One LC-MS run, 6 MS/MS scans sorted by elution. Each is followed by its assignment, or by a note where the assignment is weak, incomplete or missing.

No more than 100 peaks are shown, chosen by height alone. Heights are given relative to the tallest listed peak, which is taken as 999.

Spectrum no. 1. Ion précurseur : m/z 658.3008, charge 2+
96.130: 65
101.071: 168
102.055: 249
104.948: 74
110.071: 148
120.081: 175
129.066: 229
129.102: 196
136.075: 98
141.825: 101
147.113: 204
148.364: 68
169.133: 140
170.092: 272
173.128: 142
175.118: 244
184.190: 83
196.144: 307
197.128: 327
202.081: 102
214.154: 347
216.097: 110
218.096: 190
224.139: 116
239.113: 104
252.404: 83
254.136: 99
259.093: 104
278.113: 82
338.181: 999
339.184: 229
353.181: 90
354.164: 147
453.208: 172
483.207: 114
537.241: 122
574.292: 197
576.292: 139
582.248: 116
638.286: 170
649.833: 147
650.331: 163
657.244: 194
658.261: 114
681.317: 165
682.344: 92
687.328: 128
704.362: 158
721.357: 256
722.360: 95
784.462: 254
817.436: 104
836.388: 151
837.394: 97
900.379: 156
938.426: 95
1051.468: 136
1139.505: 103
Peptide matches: none found

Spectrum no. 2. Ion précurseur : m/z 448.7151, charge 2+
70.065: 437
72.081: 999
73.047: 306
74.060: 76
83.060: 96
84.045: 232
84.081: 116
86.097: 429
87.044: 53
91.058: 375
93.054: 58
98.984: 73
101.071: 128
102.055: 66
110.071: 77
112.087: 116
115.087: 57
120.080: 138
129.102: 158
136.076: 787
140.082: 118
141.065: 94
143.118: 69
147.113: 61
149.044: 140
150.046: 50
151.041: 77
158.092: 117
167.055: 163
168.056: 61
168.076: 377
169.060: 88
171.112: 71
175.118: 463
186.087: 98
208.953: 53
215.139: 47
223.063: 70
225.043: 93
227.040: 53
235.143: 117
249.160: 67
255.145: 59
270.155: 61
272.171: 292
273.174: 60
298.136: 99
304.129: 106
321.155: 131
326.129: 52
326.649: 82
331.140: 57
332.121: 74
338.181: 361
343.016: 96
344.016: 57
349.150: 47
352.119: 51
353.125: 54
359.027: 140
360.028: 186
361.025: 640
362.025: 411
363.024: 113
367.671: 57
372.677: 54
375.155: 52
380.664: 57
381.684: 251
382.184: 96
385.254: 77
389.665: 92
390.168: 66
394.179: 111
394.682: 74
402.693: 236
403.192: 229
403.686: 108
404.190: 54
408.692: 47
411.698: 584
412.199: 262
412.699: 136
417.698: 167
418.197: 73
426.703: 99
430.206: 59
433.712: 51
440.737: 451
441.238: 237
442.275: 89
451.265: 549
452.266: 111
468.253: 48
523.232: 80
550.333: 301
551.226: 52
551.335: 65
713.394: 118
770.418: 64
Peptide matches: none found

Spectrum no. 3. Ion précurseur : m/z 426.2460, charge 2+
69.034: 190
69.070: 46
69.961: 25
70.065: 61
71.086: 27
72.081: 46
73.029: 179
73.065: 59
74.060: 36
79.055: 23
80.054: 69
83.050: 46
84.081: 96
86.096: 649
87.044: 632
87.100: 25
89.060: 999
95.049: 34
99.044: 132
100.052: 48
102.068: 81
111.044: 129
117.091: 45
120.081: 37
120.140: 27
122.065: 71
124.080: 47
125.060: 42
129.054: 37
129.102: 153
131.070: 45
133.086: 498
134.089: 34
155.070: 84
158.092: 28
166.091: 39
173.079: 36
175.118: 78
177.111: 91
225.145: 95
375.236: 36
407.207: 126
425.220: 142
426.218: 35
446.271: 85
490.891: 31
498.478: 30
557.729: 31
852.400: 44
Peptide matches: unidentified

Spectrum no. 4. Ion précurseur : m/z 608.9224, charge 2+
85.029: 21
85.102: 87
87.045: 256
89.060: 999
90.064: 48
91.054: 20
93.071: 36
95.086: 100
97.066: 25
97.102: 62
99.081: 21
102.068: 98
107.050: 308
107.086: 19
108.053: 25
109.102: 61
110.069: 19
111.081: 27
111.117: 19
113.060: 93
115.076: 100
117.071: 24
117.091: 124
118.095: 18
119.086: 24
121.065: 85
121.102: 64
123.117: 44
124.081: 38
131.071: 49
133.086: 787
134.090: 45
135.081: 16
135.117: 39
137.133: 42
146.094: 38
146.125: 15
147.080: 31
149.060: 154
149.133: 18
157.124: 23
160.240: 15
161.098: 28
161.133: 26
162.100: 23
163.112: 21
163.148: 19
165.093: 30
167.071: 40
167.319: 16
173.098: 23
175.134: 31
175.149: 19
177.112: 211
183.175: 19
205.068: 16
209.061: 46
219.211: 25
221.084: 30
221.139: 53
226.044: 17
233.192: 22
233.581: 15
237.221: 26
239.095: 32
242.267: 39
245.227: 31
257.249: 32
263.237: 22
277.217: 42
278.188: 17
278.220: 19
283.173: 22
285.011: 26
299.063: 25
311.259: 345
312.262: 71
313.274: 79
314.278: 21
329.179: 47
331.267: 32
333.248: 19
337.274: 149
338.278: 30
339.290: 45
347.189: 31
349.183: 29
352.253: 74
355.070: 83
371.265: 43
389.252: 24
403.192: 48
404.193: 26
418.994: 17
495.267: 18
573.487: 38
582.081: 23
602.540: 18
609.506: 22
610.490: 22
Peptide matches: unidentified

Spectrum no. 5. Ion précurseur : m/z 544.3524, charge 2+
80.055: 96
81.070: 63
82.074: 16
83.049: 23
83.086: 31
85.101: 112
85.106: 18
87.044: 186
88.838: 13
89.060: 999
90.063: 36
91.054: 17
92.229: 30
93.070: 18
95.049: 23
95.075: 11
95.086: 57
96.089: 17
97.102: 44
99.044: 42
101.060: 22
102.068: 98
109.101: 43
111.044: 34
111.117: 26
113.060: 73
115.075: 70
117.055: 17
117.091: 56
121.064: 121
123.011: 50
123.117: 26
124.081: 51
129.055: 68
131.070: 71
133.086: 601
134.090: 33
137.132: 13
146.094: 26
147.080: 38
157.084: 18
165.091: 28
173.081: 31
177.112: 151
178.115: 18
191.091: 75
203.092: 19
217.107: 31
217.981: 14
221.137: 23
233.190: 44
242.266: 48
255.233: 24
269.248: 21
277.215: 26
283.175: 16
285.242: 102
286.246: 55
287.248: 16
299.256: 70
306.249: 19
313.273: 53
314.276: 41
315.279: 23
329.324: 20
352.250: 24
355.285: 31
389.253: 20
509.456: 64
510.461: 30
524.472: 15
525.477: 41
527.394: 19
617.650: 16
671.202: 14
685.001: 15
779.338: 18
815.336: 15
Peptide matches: none found

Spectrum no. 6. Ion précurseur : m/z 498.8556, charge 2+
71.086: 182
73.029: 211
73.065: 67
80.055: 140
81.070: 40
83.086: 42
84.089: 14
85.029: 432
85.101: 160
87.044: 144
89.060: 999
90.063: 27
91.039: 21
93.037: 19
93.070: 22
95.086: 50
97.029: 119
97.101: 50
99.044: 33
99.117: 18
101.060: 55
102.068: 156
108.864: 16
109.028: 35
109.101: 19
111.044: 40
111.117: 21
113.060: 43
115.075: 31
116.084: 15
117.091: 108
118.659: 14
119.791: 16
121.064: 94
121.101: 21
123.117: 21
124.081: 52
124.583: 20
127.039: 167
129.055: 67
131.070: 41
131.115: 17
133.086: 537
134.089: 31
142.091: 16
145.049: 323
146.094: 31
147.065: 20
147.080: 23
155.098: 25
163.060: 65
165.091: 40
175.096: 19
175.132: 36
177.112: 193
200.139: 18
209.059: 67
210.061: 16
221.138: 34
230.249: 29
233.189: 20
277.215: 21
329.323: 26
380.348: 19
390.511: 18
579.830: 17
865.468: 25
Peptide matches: not identified

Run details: Biological source: Canis lupus familiaris. Sample conditions: strain: MDCK; material: cells; genotype: FLAG-tagged ASK1 stable expression with tetracycline-inducible Scrib shRNA; extract: biotin switch, anti-FLAG immunoprecipitation of ASK1, trypsin digest. The proteins underwent trypsin digestion. Instrument = Q Exactive.